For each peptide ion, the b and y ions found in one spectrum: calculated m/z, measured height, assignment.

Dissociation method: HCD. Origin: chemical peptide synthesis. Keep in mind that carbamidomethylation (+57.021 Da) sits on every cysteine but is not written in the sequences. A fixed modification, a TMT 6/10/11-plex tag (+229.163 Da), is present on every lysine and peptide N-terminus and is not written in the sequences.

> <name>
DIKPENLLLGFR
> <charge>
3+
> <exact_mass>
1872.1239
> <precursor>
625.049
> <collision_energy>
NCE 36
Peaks
[175.119,491] (y1)
[322.187,35] (y2)
[345.197,491] (b1)
[379.209,105] (y3)
[408.273,648] (b3++)
[456.800,53] (b4++)
[458.281,158] (b2)
[492.293,158] (y4)
[521.321,350] (b5++)
[578.342,701] (b6++)
[605.377,158] (y5)
[634.884,999] (b7++)
[691.426,894] (b8++)
[708.432,263] (y10++)
[718.461,88] (y6)
[747.968,315] (b9++)
[764.974,789] (y11++)
[776.479,473] (b10++)
[832.504,298] (y7)
[850.013,280] (b11++)
[961.547,53] (y8)
[1058.599,859] (y9)
[1155.677,18] (b6)

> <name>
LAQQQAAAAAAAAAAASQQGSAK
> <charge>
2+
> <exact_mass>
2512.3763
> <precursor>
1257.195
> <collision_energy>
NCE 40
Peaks
[343.254,552] (b1)
[376.276,999] (y1)
[414.291,812] (b2)
[447.313,260] (y2)
[534.345,146] (y3)
[542.350,874] (b3)
[591.366,458] (y4)
[670.409,458] (b4)
[719.425,219] (y5)
[798.467,593] (b5)
[847.484,177] (y6)
[869.504,583] (b6)
[934.516,250] (y7)
[940.541,510] (b7)
[1005.553,219] (y8)
[1011.578,385] (b8)
[1076.590,177] (y9)
[1082.616,323] (b9)
[1147.627,114] (y10)
[1153.653,333] (b10)
[1218.664,187] (y11)
[1224.690,187] (b11)
[1289.701,135] (y12)
[1295.727,104] (b12)
[1502.812,135] (y15)

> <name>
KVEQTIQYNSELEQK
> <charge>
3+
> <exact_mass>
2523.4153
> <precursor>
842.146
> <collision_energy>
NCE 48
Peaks
[294.218,250] (b1++)
[343.752,140] (b2++)
[376.276,519] (y1)
[408.273,999] (b3++)
[472.302,989] (b4++)
[504.334,360] (y2)
[522.826,639] (b5++)
[579.368,120] (b6++)
[587.428,470] (b1)
[633.377,210] (y3)
[643.398,100] (b7++)
[686.497,150] (b2)
[746.461,100] (y4)
[815.539,260] (b3)
[875.504,40] (y5)
[943.598,170] (b4)
[962.536,30] (y6)
[1044.645,80] (b5)
[1157.729,30] (b6)